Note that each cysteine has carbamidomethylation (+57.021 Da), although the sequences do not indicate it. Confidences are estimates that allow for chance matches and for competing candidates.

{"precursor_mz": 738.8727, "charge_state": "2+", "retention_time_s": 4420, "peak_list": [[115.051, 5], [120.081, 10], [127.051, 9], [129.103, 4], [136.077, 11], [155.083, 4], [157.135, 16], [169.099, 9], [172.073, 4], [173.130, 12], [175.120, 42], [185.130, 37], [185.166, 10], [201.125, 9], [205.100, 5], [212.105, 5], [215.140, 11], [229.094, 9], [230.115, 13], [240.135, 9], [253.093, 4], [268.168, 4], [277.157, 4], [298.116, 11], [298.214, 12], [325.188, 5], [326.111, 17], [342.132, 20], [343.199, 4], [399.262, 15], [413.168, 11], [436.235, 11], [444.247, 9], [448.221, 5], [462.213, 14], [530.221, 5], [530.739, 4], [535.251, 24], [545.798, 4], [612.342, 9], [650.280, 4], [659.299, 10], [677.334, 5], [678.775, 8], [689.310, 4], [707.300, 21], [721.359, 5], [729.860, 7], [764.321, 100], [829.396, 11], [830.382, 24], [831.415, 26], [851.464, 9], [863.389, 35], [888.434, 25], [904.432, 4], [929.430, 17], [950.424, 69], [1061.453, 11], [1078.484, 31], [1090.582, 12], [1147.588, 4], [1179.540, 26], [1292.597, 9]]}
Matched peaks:
mz,ion
115.051,GG internal
157.135,a2
175.120,y1
185.130,b2
212.105,TQ-18 internal
215.140,LT internal
230.115,TQ internal
298.214,b3
325.188,LTQ-18 internal
343.199,LTQ internal
399.262,b4
448.221,y4
530.739,y11-18^2+
535.251,y5
650.280,y6
707.300,y7
729.860,parent-18^2+
764.321,y8
863.389,y9
950.424,y10
1061.453,y11-17
1078.484,y11
1179.540,y12
Peptide matches: {"LALTQSVGGDSSADR": "99%"}
Species: Homo sapiens | Observed mass: 1475.731 Da | Order not fixed by the main ion series: L1-A2, S12-D14

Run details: Derived from Homo sapiens. Recorded for this sample: method: Q Exactive, LC-MS/MS. Fragmentation | HCD.